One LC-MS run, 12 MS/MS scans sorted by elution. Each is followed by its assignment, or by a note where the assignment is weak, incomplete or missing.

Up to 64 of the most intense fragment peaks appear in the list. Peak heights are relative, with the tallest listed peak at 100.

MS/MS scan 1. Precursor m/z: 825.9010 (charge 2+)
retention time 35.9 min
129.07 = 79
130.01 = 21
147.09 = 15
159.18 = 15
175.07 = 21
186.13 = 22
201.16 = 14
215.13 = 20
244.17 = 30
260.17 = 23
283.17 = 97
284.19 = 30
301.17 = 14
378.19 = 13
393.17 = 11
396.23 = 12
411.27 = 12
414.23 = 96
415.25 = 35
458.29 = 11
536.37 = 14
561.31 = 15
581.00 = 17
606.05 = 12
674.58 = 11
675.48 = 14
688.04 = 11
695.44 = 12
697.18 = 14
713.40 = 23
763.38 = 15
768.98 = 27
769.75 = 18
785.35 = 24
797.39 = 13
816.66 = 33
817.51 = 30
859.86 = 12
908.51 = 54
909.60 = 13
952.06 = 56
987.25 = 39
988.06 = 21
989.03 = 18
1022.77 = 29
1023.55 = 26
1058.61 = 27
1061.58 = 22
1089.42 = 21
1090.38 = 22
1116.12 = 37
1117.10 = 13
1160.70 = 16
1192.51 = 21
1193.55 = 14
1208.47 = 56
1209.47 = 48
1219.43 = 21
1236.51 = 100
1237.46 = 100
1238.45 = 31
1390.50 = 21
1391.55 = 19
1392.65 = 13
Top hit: WDEQRESGTFPGKI at M+1 (confidence 70%)
What each peak is: y2 (260.17) | y4-H2O (396.23) | y4 (414.23) | y4+i (415.25) | y5 (561.31) | b5-H2O (697.18) | p-H2O(2+) (816.66) | b9 (1089.42) | y11 or b10-NH3 (1219.43) | b10 (1236.51) | b12 (1390.50) | b12+i (1391.55)

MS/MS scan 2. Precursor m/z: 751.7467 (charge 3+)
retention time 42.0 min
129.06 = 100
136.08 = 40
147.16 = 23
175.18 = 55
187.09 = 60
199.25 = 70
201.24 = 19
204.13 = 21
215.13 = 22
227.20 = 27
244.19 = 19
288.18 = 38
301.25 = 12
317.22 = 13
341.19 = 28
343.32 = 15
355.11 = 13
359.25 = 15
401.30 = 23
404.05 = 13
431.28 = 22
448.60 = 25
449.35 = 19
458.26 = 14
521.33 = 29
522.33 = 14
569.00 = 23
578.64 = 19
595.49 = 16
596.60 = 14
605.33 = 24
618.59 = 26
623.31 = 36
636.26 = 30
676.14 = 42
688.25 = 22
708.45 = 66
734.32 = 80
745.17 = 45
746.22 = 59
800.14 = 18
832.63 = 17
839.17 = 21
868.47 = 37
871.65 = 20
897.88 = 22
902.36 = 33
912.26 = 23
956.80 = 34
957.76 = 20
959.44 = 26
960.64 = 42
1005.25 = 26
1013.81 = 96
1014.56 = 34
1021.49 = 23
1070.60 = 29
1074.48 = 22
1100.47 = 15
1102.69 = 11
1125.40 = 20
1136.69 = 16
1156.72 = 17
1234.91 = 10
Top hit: ILNAVRPEKDVDGVTDVNLGK at M+1 (confidence 99%)
Calculated mass: 2251.2172 Da
Bond coverage: 12 of 20
Residues whose order the peaks leave open: A4-V5, R6-K9, G13-V14, T15-V17
What each peak is: y1-H2O (129.06) | y1 (147.16) | a2 (199.25) | y2 (204.13) | b2 (227.20) | y3 (317.22) | b3 (341.19) | y4 (431.28) | b10(2+) (569.00) | b11(2+) (618.59) | b12(2+) or y19(3+) (676.14) | y7 (746.22) | y16(2+) (871.65) | y9 (902.36) | y18(2+) (956.80) | b18-H2O(2+) (959.44) | y19(2+) (1013.81) | b9 (1021.49) | b10 (1136.69)

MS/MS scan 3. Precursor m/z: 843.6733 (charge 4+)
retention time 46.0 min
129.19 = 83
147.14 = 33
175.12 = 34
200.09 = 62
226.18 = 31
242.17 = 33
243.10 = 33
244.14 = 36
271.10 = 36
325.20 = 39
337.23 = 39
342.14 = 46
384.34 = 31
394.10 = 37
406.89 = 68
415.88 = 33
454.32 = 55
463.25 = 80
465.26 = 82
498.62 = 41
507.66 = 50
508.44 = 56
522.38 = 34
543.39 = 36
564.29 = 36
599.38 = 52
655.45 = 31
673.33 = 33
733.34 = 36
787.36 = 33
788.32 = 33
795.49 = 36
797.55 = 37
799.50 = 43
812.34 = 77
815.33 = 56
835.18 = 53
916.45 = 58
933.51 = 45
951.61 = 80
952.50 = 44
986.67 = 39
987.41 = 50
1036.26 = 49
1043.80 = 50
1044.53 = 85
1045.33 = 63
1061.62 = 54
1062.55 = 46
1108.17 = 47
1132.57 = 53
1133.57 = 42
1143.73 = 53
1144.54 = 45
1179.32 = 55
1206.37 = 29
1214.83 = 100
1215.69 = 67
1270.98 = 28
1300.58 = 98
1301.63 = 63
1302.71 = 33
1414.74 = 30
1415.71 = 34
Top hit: QAAASATQTIAAAQNAASSNKNPAAQQQLVQSCK at M+1 (confidence 35%); alternatively QAAASATQTIAAAQNAASSNKN[Deamidated]PAAQQQLVQSCK (confidence 15%); alternatively QAAASATQTIAAAQNAASSNKNPAAQ[Deamidated]QQLVQSCK (confidence 10%); alternatively QAAASATQTIAAAQNAASSN[Deamidated]KNPAAQQQLVQSCK (confidence 10%)
What each peak is (best match): y1 (147.14) | b2 (200.09) | b3 (271.10) | y3 (337.23) | b4 (342.14) | y4 (465.26) | y5 (564.29) | y8 (933.51) | y18(2+) (951.61) | y19(2+) (987.41) | b22(2+) (1036.26) | y9 (1061.62) | y9+i (1062.55) | y21(2+) (1108.17) | y10 (1132.57) | y10+i (1133.57) | y22(2+) (1143.73) | y23(2+) (1179.32) | y24-NH3(2+) (1206.37) | y24(2+) (1214.83) | y25(2+) (1270.98) | y12 (1300.58) | y12+i (1301.63) | y13 (1414.74)

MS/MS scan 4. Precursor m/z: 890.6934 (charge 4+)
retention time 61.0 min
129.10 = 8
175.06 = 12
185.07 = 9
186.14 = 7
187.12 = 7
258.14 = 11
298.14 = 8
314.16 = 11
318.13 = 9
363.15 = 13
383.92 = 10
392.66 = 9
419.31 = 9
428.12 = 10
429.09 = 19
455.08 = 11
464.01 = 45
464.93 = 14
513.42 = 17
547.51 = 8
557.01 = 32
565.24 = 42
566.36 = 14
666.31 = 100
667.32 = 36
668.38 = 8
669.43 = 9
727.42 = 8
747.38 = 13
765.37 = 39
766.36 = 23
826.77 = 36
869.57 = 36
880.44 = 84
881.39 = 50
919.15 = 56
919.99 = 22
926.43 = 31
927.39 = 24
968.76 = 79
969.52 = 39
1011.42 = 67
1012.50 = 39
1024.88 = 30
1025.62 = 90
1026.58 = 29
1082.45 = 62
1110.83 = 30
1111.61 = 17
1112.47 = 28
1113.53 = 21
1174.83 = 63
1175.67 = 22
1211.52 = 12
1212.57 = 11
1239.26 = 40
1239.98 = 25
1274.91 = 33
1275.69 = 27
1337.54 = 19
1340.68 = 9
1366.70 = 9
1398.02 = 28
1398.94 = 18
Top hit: TERPVNSAAVSPIYDHVVLGGGQEAMDVTTTSTR at M+1 (confidence 90%)
Calculated mass: 3557.7420 Da
Bond coverage: 20 of 33
Residues whose order the peaks leave open: T1-S7, P12-H16, S32-T33
What each peak is: y1 (175.06) | y2-H2O (258.14) | y3 (363.15) | b7(2+) (392.66) | b8(2+) (428.12) | b9(2+) or y4 (464.01) | b10(2+) (513.42) | b11(2+) (557.01) | y5 (565.24) | y5+i (566.36) | y6 (666.31) | y6+i (667.32) | y14(2+) (727.42) | y7-H2O (747.38) | y7 (765.37) | b24(3+) (826.77) | b16(2+) (869.57) | y8 (880.44) | y8+i (881.39) | b17(2+) (919.15) | b9 (926.43) | b9+i (927.39) | b18(2+) (968.76) | y9 (1011.42) | y9+i (1012.50) | b19(2+) (1024.88) | y10 (1082.45) | b22(2+) (1110.83) | b11 (1112.47) | b11+i (1113.53) | b23(2+) (1174.83) | y11 (1211.52) | b24(2+) (1239.26) | b25(2+) (1274.91) | b27(2+) (1398.02)

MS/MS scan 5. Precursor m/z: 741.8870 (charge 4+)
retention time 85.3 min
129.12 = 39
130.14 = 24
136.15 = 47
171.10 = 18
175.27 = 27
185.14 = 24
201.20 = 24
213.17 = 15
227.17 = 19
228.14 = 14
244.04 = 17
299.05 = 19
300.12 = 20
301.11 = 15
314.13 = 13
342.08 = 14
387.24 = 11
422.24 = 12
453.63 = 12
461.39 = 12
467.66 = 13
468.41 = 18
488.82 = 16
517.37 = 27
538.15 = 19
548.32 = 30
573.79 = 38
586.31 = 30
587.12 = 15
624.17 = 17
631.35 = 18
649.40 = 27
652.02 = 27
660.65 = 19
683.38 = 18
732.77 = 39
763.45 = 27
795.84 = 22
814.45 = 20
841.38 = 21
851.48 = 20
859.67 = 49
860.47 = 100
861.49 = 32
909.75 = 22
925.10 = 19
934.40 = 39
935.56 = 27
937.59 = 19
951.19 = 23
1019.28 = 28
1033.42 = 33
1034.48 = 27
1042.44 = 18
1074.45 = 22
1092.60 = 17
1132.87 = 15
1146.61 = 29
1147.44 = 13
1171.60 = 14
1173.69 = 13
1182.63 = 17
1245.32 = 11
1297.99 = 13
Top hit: FRLPAGEYVIVPSTFDPHKVGDFCLR at M+1 (confidence 90%)
Calculated mass: 2962.5164 Da
Bond coverage: 7 of 25
Residues whose order the peaks leave open: F1-Y8, P12-D16, H18-D22, F23-R26
What each peak is: immonium Y (136.15) | b8(2+) (467.66) | b9(2+) (517.37) | y4 (538.15) | b10(2+) or y15(3+) (573.79) | y10(2+) (586.31) | y15(2+) (859.67) | b8 (934.40) | b8+i (935.56) | b9 (1033.42) | b9+i (1034.48) | y9 (1074.45) | b10 (1146.61) | b10+i (1147.44) | y10 (1171.60)

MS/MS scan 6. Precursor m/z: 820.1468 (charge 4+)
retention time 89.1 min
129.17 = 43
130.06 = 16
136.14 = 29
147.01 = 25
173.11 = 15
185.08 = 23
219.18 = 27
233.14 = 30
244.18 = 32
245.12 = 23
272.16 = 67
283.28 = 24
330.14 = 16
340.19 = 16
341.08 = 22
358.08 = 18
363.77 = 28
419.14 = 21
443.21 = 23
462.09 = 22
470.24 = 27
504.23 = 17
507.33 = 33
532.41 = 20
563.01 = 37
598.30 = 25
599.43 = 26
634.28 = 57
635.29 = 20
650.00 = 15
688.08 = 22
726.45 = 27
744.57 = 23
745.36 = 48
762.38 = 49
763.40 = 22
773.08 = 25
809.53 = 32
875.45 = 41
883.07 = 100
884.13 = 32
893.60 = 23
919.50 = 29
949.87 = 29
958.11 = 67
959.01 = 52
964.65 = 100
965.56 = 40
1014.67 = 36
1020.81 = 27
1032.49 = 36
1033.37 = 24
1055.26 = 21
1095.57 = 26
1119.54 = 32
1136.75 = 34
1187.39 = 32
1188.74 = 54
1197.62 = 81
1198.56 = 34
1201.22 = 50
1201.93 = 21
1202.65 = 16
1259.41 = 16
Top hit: RALEQQAEEMKTQLEELEDELQATEDAK at M+2 (confidence 98%)
Calculated mass: 3274.5511 Da
Bond coverage: 12 of 27
Residues whose order the peaks leave open: R1-E4, A7-E16, A23-T24, E25-A27
What each peak is: a1 or y1-H2O (129.17) | y1 (147.01) | b6(2+) (363.77) | y4 (462.09) | b4 (470.24) | b5 (598.30) | y6 (634.28) | y6+i (635.29) | b6 (726.45) | y7 (762.38) | y7+i (763.40) | y8 (875.45) | b15(2+) or y23(3+) (893.60) | b16(2+) (958.11) | b17(2+) (1014.67) | y10 (1119.54) | b19(2+) (1136.75) | b20(2+) (1201.22)

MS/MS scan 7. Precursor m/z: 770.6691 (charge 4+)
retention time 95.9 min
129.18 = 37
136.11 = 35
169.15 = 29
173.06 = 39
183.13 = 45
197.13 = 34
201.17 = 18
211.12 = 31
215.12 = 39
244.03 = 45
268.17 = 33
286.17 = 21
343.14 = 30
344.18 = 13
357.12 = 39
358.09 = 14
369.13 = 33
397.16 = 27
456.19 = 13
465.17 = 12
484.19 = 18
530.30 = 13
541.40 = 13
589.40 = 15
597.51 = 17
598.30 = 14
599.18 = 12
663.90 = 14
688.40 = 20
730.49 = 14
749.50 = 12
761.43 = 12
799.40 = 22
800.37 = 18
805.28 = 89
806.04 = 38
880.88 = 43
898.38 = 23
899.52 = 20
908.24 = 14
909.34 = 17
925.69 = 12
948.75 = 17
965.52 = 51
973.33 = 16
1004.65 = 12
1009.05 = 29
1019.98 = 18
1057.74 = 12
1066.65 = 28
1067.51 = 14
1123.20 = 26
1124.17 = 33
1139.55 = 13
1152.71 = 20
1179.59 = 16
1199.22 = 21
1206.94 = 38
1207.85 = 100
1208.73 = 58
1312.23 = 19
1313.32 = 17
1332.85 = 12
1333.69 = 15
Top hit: ITAAVPLPALDGSIFTKEDLQSTLLDGHR at M+1 (confidence 99%)
Calculated mass: 3077.6397 Da
Bond coverage: 14 of 28
Residues whose order the peaks leave open: I1-T2, P6-L7, P8-A9, G12-I14, F15-D19, L20-Q21, S22-L24, G27-R29
What each peak is: b2-H2O (197.13) | b2 (215.12) | b3-H2O (268.17) | b3 (286.17) | b4 (357.12) | y3 (369.13) | b5 (456.19) | y4 (484.19) | y5 (597.51) | y22(3+) (805.28) | y15(2+) (880.88) | y8 (898.38) | y25(3+) (908.24) | y18(2+) (1009.05) | y19(2+) (1066.65) | y20(2+) (1123.20) | y10 (1139.55) | y22(2+) (1206.94) | y24(2+) (1312.23)

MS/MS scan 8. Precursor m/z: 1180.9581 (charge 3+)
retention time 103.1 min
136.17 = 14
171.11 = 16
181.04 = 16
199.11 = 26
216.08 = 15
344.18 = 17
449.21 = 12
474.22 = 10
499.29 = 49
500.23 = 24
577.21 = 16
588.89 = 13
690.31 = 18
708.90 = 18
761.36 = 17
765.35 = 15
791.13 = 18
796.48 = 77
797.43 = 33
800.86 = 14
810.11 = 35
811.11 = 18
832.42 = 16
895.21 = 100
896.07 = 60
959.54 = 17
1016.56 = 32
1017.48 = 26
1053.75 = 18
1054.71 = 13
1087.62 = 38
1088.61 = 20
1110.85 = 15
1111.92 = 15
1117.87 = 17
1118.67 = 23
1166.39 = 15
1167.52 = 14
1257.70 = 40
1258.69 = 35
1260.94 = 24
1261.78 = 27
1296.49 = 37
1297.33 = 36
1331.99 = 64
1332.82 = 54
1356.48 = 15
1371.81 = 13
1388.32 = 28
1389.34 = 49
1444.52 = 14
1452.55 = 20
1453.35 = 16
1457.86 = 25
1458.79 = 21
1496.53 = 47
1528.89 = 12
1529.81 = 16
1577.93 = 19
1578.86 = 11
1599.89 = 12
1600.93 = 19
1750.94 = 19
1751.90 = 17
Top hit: GMPTYSQLAATSLLSQQYAASLGLAGYPSIPVRK at M+1 (confidence 85%)
Calculated mass: 3538.8494 Da
Bond coverage: 17 of 33
Residues whose order the peaks leave open: G1-M2, P3-S6, T11-L14, Q16-Y18, S21-L22, G23-L24, P28-I30, P31-K34
What each peak is: immonium Y (136.17) | b2-H2O (171.11) | y4 (499.29) | b15(2+) (761.36) | b7 (765.35) | y7 (796.48) | y7+i (797.43) | y8 (959.54) | y9 (1016.56) | y9+i (1017.48) | y20(2+) (1053.75) | y10 (1087.62) | y10+i (1088.61) | y32(3+) (1117.87) | y12 (1257.70) | y12+i (1258.69) | y24(2+) (1260.94) | y25(2+) (1296.49) | y26(2+) (1331.99) | y27(2+) (1388.32) | y28(2+) (1452.55) | y14 (1457.86) | y14+i (1458.79) | y15 (1528.89) | y16 (1599.89)

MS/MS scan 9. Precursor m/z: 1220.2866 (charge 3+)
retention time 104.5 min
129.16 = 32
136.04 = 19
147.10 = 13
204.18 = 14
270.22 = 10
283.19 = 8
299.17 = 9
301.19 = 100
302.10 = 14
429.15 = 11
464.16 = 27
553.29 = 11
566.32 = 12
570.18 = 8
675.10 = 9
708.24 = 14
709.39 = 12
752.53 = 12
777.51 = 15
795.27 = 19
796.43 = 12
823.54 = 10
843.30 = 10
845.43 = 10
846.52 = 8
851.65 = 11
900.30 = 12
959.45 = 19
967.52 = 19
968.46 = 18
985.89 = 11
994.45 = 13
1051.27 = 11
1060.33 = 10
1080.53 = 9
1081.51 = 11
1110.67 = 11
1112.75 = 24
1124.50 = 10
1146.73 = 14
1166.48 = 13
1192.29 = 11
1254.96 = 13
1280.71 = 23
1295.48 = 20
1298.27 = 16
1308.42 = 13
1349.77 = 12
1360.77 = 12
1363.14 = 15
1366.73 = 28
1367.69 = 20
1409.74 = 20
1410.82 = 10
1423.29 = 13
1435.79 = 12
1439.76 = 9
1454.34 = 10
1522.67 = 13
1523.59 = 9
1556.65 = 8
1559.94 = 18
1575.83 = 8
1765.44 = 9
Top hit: KPSFNLSAFSSLSPSLGNTSILNSQLGDSPFYPGK at M+1 (confidence 90%)
Calculated mass: 3656.8362 Da
Bond coverage: 15 of 34
Residues whose order the peaks leave open: P2-A8, F9-S11, L12-S13, P14-I21, S24-Q25, G27-D28, P30-F31
What each peak is: y1-H2O (129.16) | immonium Y (136.04) | y1 (147.10) | y2 (204.18) | y3-H2O (283.19) | y3 (301.19) | y4 (464.16) | y6 (708.24) | y7 (795.27) | y7+i (796.43) | b8 (845.43) | b19-H2O(2+) (959.45) | y9 (967.52) | y10 (1080.53) | y22(2+) (1146.73) | b11 (1166.48) | b25-H2O(2+) (1280.71) | y12 (1295.48) | b13 (1366.73) | b13+i (1367.69) | y13 (1409.74) | y13+i (1410.82) | b28-H2O(2+) (1423.29) | a14 (1435.79) | y14 (1522.67) | y14+i (1523.59) | y34(2+) (1765.44)

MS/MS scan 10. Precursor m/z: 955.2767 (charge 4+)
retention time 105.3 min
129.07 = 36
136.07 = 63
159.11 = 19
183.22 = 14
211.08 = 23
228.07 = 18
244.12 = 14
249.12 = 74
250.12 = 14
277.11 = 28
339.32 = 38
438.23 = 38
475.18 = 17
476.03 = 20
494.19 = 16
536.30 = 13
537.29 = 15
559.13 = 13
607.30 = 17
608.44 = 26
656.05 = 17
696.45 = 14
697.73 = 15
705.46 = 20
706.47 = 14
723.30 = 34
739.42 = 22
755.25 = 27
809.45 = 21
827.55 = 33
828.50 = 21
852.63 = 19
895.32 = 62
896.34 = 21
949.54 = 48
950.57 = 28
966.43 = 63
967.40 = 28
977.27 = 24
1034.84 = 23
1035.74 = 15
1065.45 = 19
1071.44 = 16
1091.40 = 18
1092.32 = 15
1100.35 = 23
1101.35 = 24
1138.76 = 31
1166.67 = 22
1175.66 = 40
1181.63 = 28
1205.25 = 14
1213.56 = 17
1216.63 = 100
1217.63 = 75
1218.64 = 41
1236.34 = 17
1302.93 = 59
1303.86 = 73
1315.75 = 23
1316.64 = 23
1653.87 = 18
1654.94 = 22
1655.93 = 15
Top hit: LYQDSAGVEHIPVVQIDLSVPLKVPGLPISDQYVK at M+1 (confidence 98%)
Calculated mass: 3816.0713 Da
Bond coverage: 18 of 34
Residues whose order the peaks leave open: L1-Y2, D4-S5, A6-H10, L18-V20, P21-K23, P25-L27, S30-D31, Q32-K35
What each peak is: y1-H2O (129.07) | immonium Y (136.07) | y2-H2O (228.07) | a2 (249.12) | b2 (277.11) | y8(2+) (475.18) | y4 (537.29) | b5 (607.30) | b12(2+) (656.05) | b13(2+) (705.46) | y6 (739.42) | b14(2+) (755.25) | y15(2+) (827.55) | y7 (852.63) | y8 (949.54) | y8+i (950.57) | y18(2+) (977.27) | y19(2+) (1034.84) | y20(2+) (1091.40) | b10 (1100.35) | y32(3+) (1138.76) | b11 (1213.56) | y11 (1216.63) | y11+i (1217.63) | y24(2+) (1302.93) | y12 (1315.75) | y12+i (1316.64) | y15 (1653.87) | y15+i (1654.94)

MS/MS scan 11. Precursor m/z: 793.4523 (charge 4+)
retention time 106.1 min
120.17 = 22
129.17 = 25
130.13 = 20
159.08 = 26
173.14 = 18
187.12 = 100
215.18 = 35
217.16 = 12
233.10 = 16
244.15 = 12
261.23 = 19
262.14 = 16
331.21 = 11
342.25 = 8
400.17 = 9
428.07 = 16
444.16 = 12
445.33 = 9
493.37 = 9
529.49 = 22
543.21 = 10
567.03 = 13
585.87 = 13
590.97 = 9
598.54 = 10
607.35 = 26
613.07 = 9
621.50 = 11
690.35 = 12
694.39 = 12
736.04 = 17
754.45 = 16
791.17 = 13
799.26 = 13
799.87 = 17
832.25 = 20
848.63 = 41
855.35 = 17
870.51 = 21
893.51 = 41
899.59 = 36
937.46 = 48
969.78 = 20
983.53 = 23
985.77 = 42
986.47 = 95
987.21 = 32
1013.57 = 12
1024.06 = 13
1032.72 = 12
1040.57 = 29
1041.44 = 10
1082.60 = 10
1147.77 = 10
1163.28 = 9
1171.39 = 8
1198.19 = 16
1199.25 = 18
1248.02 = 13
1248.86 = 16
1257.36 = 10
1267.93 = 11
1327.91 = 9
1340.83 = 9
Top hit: TLFNSIVTNNKEIPESAVRDLIVATIALK at M+1 (confidence 90%)
Calculated mass: 3168.7758 Da
Bond coverage: 9 of 28
Residues whose order the peaks leave open: T1-L2, F3-I6, N9-K11, E12-I13, E15-T25, A27-K29
What each peak is: immonium F (120.17) | y1-H2O (129.17) | a2 (187.12) | b2 (215.18) | y3 (331.21) | y4 (444.16) | y15(2+) (799.87) | y23(3+) (832.25) | y16(2+) (848.63) | y18(2+) (969.78) | y21(2+) (1147.77) | y22(2+) (1198.19) | y23(2+) (1248.02)

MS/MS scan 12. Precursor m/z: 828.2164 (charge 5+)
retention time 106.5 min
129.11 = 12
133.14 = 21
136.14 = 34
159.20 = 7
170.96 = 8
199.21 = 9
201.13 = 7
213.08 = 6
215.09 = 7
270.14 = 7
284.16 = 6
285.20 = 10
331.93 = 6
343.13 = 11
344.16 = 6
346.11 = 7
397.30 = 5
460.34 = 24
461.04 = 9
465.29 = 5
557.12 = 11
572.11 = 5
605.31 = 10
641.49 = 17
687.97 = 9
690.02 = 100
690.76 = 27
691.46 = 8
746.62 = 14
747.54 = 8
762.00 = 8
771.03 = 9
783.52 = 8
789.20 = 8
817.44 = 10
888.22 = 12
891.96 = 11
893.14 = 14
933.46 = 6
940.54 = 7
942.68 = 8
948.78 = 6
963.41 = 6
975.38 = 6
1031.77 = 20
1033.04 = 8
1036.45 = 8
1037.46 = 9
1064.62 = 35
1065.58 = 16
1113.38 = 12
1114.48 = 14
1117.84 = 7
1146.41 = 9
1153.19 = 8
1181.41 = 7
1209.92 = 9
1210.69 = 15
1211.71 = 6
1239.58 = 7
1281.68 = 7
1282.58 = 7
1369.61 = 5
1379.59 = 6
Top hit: FHEDFIWLHDSLIETEDYAGLIIPPAPAKPDFDAPR at M+1 (confidence 99%)
Calculated mass: 4135.0367 Da
Bond coverage: 16 of 35
Residues whose order the peaks leave open: F1-H2, E3-I6, L8-L12, I13-E14, E16-Y18, P25-A26, P27-K29, P30-D31, F32-D33, A34-R36
What each peak is: immonium Y (136.14) | immonium W (159.20) | b2 (285.20) | y3 (343.13) | y5 (605.31) | y12(2+) (641.49) | y13(2+) (690.02) | y14(2+) (746.62) | b12(2+) (771.03) | b6 (789.20) | y7 (817.44) | y17(2+) (888.22) | b14(2+) (891.96) | b15(2+) (942.68) | b7 (975.38) | b17(2+) or b28(3+) (1064.62) | y10 (1113.38) | b18(2+) (1146.41) | b19(2+) (1181.41) | b20(2+) (1209.92) | y12 (1281.68) | b23(2+) (1379.59)

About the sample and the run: Material from Xenopus laevis was analysed. Protein digestion was performed with trypsin. Fragmentation by HCD; spectra measured on Orbitrap Fusion. Fragment m/z values are accurate only to about 0.5.